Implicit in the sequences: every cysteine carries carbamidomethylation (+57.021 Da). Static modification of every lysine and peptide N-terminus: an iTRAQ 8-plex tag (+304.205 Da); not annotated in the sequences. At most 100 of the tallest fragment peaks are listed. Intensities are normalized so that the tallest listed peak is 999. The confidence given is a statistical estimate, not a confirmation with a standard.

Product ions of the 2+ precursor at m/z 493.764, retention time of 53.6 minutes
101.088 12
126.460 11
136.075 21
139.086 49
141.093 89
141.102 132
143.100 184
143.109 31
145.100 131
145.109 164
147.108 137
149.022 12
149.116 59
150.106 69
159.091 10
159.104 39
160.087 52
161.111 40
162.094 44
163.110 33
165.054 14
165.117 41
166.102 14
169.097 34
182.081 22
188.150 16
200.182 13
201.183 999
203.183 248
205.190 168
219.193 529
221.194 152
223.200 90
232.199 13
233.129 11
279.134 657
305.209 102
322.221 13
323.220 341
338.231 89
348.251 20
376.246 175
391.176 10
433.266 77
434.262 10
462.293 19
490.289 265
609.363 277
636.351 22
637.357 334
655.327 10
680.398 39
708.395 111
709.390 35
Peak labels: y1 +Y (182.081), y2 +P (279.134), b1 +A (376.246), b2 +G (433.266), b3 +G (490.289), b4 +F (637.357), b5 +A (708.395), a1 (348.251), a3 (462.293), a4 (609.363), a5 (680.398), imm Y (136.075), tag ion (305.209)
Top candidate: AGGFAPY
Match confidence: firm, 98%
Modifications: only the fixed ones
Monoisotopic mass: 985.5176 Da
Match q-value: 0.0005
From protein: Collagen alpha-1(III) chain (COL3A1, P02461)
Protein's organism: Homo sapiens
Residues the ladder does not order: none

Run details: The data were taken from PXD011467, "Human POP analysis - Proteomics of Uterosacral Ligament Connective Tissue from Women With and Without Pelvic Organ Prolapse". The sample derives from Homo sapiens. Recorded for this sample: material: uterosacral ligament connective tissue. Protease for the digest: trypsin. Tandem mass spectra were obtained on Q Exactive.